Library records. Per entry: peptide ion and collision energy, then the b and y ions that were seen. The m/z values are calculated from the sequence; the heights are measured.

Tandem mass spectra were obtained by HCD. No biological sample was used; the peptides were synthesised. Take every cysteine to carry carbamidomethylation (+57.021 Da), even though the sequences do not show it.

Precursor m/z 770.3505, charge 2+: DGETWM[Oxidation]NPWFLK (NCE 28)
* 147.113;625 [y1]
* 173.056;370 [b2]
* 260.197;682 [y2]
* 302.098;549 [b3]
* 403.146;380 [b4]
* 407.265;588 [y3]
* 569.281;147 [y8++]
* 589.225;55 [b5]
* 593.345;165 [y4]
* 619.805;165 [y9++]
* 690.397;923 [y5]
* 736.261;72 [b6]
* 804.440;785 [y6]
* 850.304;40 [b7]
* 951.476;999 [y7]
* 1133.436;57 [b9]
* 1137.555;631 [y8]
* 1238.603;300 [y9]
* 1280.504;48 [b10]

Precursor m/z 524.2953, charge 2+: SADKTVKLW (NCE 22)
* 159.076;142 [b2]
* 205.097;999 [y1]
* 274.103;110 [b3]
* 318.181;437 [y2]
* 365.708;19 [b7++]
* 387.747;210 [y6++]
* 402.198;108 [b4]
* 422.250;603 [b8++]
* 445.261;450 [y7++]
* 446.276;127 [y3]
* 480.779;102 [y8++]
* 503.246;107 [b5]
* 545.345;92 [y4]
* 602.314;218 [b6]
* 646.392;356 [y5]
* 730.409;373 [b7]
* 774.487;126 [y6]
* 843.493;829 [b8]
* 889.514;160 [y7]

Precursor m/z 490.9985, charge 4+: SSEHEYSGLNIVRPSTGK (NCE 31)
* 147.113;195 [y1]
* 175.071;115 [b2]
* 204.134;87 [y2]
* 285.611;23 [b5++]
* 305.182;28 [y3]
* 323.188;42 [y6++]
* 367.143;21 [b6++]
* 372.722;405 [y7++]
* 410.659;42 [b7++]
* 429.264;341 [y8++]
* 439.170;35 [b8++]
* 441.173;60 [b4]
* 486.285;999 [y9++]
* 489.267;130 [y5]
* 542.827;122 [y10++]
* 553.293;242 [y15+++]
* 570.215;175 [b5]
* 571.338;402 [y11++]
* 596.308;150 [y16+++]
* 614.854;381 [y12++]
* 625.318;392 [y17+++]
* 645.368;89 [y6]
* 696.386;149 [y13++]
* 733.279;139 [b6]
* 744.436;301 [y7]
* 760.907;130 [y14++]
* 820.311;41 [b7]
* 829.436;28 [y15++]
* 857.520;77 [y8]
* 877.332;276 [b8]
* 971.563;51 [y9]
* 990.416;38 [b9]
* 1104.459;38 [b10]

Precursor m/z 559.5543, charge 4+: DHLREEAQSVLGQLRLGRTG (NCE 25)
* 253.093;310 [b2]
* 326.164;26 [b5++]
* 366.177;46 [b3]
* 390.685;100 [b6++]
* 426.204;223 [b7++]
* 462.272;81 [y13+++]
* 479.283;407 [y9++]
* 490.233;688 [b8++]
* 533.749;313 [b9++]
* 535.825;908 [y10++]
* 583.283;135 [b10++]
* 585.359;360 [y11++]
* 624.013;202 [y17+++]
* 628.875;999 [y12++]
* 639.826;93 [b11++]
* 661.708;800 [y18+++]
* 692.905;185 [y13++]
* 728.423;71 [y14++]
* 851.401;83 [b7]

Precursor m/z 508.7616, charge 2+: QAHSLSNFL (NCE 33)
* 132.102;732 [y1]
* 279.170;448 [y2]
* 337.162;309 [b3]
* 369.680;71 [b7++]
* 424.194;184 [b4]
* 537.278;289 [b5]
* 624.310;357 [b6]
* 738.353;999 [b7]
* 885.421;187 [b8]

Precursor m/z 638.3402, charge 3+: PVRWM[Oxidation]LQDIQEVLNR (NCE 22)
* 175.119;28 [y1]
* 197.128;18 [b2]
* 289.162;119 [y2]
* 353.230;26 [b3]
* 379.711;227 [y6++]
* 400.218;94 [b6++]
* 402.246;260 [y3]
* 436.253;125 [y7++]
* 464.247;333 [b7++]
* 501.314;288 [y4]
* 521.761;861 [b8++]
* 557.796;28 [y9++]
* 578.303;645 [b9++]
* 614.338;61 [y10++]
* 630.357;664 [y5]
* 642.332;564 [b10++]
* 686.344;63 [b5]
* 706.853;414 [b11++]
* 756.387;225 [b12++]
* 758.416;999 [y6]
* 799.428;81 [b6]
* 812.929;72 [b13++]
* 858.946;93 [y13++]
* 871.500;170 [y7]
* 927.487;91 [b7]
* 986.527;267 [y8]
* 1042.514;141 [b8]
* 1114.585;25 [y9]
* 1155.598;153 [b9]

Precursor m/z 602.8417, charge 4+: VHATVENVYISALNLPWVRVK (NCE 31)
* 147.113;132 [y1]
* 237.135;35 [b2]
* 308.172;82 [b3]
* 376.190;122 [b7++]
* 392.745;82 [y6++]
* 402.282;113 [y3]
* 409.219;81 [b4]
* 425.725;106 [b8++]
* 501.351;41 [y4]
* 506.309;44 [y8++]
* 507.256;41 [b9++]
* 508.288;155 [b5]
* 562.851;105 [y9++]
* 598.369;211 [y10++]
* 637.330;248 [b6]
* 641.885;999 [y11++]
* 687.430;56 [y5]
* 698.427;928 [y12++]
* 751.373;878 [b7]
* 779.959;836 [y13++]
* 784.483;755 [y6]
* 829.493;66 [y14++]
* 850.442;492 [b8]
* 897.567;81 [y7]
* 1011.610;203 [y8]
* 1013.505;86 [b9]
* 1282.763;66 [y11]